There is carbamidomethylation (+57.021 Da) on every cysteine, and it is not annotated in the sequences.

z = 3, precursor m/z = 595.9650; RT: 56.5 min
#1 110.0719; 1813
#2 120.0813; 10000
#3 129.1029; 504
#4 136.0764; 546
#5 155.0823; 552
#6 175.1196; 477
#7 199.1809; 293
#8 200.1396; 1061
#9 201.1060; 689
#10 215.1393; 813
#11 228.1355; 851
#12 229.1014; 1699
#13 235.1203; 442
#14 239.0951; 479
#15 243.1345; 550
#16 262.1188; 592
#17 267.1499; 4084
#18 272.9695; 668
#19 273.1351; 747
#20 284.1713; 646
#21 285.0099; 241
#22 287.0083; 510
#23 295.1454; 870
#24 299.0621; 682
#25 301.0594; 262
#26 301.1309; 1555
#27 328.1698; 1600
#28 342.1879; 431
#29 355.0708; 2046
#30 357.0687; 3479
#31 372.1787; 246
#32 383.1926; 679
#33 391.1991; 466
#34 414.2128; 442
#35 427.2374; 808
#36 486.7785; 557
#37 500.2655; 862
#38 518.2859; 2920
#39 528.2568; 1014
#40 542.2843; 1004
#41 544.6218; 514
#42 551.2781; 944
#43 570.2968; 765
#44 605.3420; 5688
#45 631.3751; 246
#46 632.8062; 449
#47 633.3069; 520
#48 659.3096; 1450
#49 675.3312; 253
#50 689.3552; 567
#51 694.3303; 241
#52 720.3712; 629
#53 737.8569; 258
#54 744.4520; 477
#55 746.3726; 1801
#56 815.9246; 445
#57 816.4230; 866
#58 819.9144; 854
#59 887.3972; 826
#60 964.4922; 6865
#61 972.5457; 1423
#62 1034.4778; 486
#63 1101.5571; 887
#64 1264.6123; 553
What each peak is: {"y1 +R": 175.1196, "y5": 605.3420, "y6 +D": 720.3712, "y8 +PF": 964.4922, "y9 +H": 1101.5571, "y9^2": 551.2781, "y10 +Y": 1264.6123, "y10^2": 632.8062, "y11^2 +I": 689.3552, "y12^2 +N": 746.3726, "y13^2 +F": 819.9144, "b2 +FF": 295.1454, "y12-NH3^2": 737.8569, "a2": 267.1499, "int NI-CO": 200.1396, "int NI": 228.1355, "int HP": 235.1203, "int FN": 262.1188, "int YH-CO": 273.1351, "int YH": 301.1309, "int DPVA": 383.1926, "int NIY": 391.1991, "int IYH": 414.2128, "int NIYH": 528.2568, "Imm-H": 110.0719, "Imm-F": 120.0813, "Imm-Y": 136.0764, "y10^2 isotope": 633.3069}
Call: FFNIYHPFDPVAYR (prob. 99%)
Formula: C89H116N20O20
Error: +3.2 ppm
Cleavages seen: 9 of 13
Source protein: Triacylglycerol hydrolase DDHD2 (DDHD2, O94830)
Location: 533-546
Taxon: Homo sapiens
Neutral mass: 1784.873 Da
Residues whose order the peaks leave open: P7-F8, P10-Y13

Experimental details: Sample source (organism): Homo sapiens. Fragment ions were generated by HCD.